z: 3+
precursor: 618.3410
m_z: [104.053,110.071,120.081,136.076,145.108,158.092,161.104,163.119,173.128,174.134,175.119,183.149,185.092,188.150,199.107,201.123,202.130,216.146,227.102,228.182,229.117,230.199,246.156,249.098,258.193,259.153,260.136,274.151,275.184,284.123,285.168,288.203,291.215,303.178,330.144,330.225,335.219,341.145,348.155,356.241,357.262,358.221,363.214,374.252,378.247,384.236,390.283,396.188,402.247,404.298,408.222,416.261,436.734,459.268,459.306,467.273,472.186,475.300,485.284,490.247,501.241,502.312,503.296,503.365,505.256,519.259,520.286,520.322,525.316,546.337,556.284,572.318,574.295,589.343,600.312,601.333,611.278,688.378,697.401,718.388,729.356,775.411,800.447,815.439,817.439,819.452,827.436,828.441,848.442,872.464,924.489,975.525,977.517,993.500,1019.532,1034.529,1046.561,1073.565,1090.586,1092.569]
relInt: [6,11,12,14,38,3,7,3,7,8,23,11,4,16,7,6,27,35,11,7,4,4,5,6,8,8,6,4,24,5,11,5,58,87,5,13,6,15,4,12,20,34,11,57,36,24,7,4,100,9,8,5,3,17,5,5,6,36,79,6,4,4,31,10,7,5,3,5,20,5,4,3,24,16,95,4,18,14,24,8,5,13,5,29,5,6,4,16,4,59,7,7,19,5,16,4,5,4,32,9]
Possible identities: {"[+144.1021]-IVPGEGMPLPENPSK[+144.1021]": "99%"}
Modified residues: an iTRAQ 4-plex tag on the N-terminus and an iTRAQ 4-plex tag on K15
Molecular formula: C77[13C]6H137N19[15N]2O24S
Monoisotopic mass: 1852.0008 Da
Share of listed intensity explained: 20%
Bond coverage: 10 of 14
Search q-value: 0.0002
Protein: DnaJ homolog subfamily B member 13 (Dnajb13, Q80Y75)
Organism: Mus musculus
Measured neutral mass: 1852.001 Da
Order not fixed by the main ion series: P3-G6, P8-L9
Ion assignments: [(291.215, "y1+"), (378.247, "y2+"), (475.300, "y3+"), (589.343, "y4+"), (718.388, "y5+"), (815.439, "y6+"), (408.222, "y6++"), (258.193, "b1+"), (357.262, "b2+"), (697.401, "b6+"), (828.441, "b7+"), (572.318, "y4-NH3+"), (230.199, "a1+"), (800.447, "a7+"), (104.053, "immonium M"), (145.108, "tag ion")]

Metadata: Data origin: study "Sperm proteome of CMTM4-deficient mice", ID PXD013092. This one is from Mus musculus. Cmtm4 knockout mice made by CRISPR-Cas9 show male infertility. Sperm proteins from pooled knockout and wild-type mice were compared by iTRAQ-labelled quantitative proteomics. Sample conditions: material: sperm; itraq mix: Cmtm4 knockout and wild type. enzyme=trypsin. The peptides were measured on Q Exactive.